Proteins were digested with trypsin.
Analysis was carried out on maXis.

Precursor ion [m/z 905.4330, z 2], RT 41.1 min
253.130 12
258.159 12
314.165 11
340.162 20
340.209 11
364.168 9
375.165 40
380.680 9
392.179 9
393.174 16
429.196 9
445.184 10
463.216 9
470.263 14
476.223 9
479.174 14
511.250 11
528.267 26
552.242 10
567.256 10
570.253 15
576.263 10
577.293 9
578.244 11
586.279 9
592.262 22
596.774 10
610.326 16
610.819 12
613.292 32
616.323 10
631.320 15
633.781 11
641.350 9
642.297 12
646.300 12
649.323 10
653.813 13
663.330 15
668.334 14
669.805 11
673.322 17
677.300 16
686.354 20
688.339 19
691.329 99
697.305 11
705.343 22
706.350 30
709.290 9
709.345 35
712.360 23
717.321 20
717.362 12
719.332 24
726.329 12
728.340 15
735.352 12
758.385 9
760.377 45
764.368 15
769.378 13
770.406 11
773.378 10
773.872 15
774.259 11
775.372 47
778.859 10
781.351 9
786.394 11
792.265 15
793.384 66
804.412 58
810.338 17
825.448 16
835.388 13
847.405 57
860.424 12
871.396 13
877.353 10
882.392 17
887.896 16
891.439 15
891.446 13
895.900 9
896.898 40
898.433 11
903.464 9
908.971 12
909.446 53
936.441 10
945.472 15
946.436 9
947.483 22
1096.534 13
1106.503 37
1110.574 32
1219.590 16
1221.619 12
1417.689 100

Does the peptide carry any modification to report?
Yes, the peptide is modified: carbamidomethylation on C7 and carbamidomethylation on C12.

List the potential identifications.
1) YTQPTIC(cam)VSPTC(cam)LNR | secure, 99%

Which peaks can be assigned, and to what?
{"b3-H2O": 375.17, "b3": 393.17, "y5-NH3": 646.30, "y5": 663.33, "b6-H2O": 686.35, "y12^2": 709.35, "y6": 760.38, "y13-H2O^2": 764.37, "y13^2": 773.38, "y7": 847.41, "b8-NH3": 946.44, "y9": 1106.50, "y10": 1219.59, "y12": 1417.69}

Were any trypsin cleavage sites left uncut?
Missed cleavages: none.

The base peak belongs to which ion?
The ion at m/z 1417.689 is y12, corresponding to the last 12 residues (PTICVSPTCLNR), charge 1+.